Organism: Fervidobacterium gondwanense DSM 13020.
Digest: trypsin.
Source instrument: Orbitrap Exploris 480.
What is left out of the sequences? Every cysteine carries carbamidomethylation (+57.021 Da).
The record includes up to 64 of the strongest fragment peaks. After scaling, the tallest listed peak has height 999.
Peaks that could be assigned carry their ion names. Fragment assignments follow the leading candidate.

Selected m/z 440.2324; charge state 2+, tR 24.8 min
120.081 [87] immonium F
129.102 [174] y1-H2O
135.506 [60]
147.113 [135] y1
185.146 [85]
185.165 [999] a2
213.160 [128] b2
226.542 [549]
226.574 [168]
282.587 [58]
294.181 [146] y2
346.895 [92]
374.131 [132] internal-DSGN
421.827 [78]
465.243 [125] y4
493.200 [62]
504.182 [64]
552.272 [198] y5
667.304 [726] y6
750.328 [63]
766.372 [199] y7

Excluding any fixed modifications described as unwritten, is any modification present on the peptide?
No, nothing to report.

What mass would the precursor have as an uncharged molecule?
Multiplying (m/z − 1.00728) by 2 gives a neutral mass of 878.450 Da.

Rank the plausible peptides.
LVDSGNFK (secure)

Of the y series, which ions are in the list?
y1, y2, y4, y5, y6 and y7.

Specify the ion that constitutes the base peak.
m/z 185.165, ion a2, the first 2 residues (LV), charge 1+, minus CO.

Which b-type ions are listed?
b2.